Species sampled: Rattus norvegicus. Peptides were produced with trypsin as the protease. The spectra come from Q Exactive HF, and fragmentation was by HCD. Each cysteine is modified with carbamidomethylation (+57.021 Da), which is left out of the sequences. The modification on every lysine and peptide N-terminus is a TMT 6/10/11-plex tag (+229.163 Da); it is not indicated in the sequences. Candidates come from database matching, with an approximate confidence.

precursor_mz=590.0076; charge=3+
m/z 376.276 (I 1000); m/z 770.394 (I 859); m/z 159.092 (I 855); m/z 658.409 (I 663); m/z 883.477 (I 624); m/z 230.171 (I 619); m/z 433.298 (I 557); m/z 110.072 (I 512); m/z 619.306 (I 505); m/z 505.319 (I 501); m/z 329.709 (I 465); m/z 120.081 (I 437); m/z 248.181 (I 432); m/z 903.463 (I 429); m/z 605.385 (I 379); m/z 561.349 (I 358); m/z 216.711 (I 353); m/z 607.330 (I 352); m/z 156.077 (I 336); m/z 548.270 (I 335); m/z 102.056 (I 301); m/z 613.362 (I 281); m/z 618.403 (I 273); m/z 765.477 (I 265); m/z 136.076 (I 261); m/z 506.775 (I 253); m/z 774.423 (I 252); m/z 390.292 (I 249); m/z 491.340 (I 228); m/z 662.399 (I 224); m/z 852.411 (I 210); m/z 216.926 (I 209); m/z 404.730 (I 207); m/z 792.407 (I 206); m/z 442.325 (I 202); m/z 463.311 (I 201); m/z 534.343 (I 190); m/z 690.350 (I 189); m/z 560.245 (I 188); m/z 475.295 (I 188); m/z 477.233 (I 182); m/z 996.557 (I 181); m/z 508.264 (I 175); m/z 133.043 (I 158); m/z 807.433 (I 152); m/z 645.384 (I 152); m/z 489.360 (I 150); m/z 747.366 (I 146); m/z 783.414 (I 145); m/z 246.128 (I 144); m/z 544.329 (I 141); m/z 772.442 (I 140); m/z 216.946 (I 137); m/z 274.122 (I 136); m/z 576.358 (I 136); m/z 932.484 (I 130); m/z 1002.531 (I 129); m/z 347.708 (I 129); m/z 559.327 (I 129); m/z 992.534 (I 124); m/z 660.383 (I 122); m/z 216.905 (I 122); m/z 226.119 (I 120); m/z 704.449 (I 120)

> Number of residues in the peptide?
A total of 11 residues.

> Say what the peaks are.
y1: 376.28
y2: 433.30
y4: 658.41
y4++: 329.71
b2: 508.26
b3: 607.33
b4: 770.39
b5: 883.48
b6: 996.56
y3-NH3: 544.33
imm(Y): 136.08
intact tag: 230.17

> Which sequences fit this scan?
YDVYLINPQGK, almost certain, 99%

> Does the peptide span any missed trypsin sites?
None.

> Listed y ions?
y1, y2 and y4.